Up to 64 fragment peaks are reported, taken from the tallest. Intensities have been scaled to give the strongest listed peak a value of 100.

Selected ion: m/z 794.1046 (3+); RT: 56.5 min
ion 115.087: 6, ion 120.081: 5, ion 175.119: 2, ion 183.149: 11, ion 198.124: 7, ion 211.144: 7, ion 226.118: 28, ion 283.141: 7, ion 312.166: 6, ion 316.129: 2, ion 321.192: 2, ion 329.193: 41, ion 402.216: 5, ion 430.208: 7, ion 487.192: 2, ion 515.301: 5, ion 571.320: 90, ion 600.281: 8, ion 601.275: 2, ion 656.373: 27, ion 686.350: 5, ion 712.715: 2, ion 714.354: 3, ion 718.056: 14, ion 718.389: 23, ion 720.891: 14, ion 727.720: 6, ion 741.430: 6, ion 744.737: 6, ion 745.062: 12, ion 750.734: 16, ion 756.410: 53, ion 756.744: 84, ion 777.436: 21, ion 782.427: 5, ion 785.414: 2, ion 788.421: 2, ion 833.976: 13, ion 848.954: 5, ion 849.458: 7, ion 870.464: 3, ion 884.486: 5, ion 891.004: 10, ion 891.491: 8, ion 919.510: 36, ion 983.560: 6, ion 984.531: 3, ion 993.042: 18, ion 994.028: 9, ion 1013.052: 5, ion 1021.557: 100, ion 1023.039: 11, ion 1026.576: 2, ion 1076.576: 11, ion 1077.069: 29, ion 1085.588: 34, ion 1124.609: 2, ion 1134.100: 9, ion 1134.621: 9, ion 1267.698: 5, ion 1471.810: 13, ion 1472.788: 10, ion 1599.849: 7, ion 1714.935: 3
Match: IPQGFGNLLEGLTREILREQP
Est. probability: 0.99
PTMs: none; Theoretical neutral mass: 2379.2910 Da; Taxon: Homo sapiens; Observed mass: 2379.292 Da; Residues the ladder does not order: G11-L12, T13-R14, E15-P21
Assignments: 884.486 y7, 571.320 y9^2, 656.373 y11^2, 720.891 y12^2, 777.436 y13^2, 833.976 y14^2, 891.004 y15^2, 919.510 y16^2, 993.042 y17^2, 1021.557 y18^2, 1085.588 y19^2, 1134.100 y20^2, 756.410 y20^3, 211.144 b2, 714.354 b7, 226.118 y2-H2O, 1124.609 y9-NH3, 984.531 y17-NH3^2, 1013.052 y18-NH3^2, 1076.576 y19-H2O^2, 1077.069 y19-NH3^2, 321.192 b3-H2O, 183.149 a2, 788.421 prec-NH3^3, 283.141 int PQG, 430.208 int PQGF, 601.275 int PQGFGN, 120.081 Imm-F, 756.744 y20^3 13C

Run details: The sample was prepared from Homo sapiens. Precursor fragmentation: HCD.